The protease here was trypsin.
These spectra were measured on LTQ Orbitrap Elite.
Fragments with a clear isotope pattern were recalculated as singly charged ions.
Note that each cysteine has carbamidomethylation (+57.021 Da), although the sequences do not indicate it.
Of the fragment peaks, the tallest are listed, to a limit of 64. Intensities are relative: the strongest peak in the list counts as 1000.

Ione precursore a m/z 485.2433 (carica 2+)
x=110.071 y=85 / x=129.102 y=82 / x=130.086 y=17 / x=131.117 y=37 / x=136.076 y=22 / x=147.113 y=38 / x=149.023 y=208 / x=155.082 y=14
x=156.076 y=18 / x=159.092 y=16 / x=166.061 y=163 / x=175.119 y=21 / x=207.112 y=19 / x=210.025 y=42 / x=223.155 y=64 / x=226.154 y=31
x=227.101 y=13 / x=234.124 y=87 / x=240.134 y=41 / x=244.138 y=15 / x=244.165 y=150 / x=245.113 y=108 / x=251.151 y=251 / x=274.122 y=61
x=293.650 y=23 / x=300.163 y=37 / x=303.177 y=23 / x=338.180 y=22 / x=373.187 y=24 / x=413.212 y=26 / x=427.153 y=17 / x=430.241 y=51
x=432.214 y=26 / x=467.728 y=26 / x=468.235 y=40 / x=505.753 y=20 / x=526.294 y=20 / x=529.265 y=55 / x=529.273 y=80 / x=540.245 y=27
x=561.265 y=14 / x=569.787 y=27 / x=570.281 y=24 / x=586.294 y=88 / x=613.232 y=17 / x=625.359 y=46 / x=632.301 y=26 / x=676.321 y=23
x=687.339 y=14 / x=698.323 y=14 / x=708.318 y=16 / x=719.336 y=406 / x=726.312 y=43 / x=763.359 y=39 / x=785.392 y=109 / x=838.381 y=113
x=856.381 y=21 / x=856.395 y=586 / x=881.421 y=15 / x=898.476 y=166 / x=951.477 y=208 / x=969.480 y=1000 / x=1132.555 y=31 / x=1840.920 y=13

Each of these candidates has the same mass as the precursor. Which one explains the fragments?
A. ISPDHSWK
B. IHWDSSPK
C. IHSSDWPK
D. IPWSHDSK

C; IHSSDWPK. Tally of matched b and y ions: 2 for A, 6 for B, 10 for C and 2 for D.

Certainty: 99%
What each peak is:
- H immonium, 110.071
- y1-H2O, 129.102
- y1-NH3, 130.086
- y1, 147.113
- W immonium, 159.092
- a2, 223.155
- y2-H2O, 226.154
- y2, 244.165
- b2, 251.151
- b3, 338.180
- y3-NH3, 413.212
- internal HSSD, 427.153
- y3, 430.241
- b5, 540.245
- y5, 632.301
- a6, 698.323
- b6-H2O, 708.318
- y6, 719.336
- b6, 726.312
- y7-H2O, 838.381
- y7, 856.395
- precursor, 969.480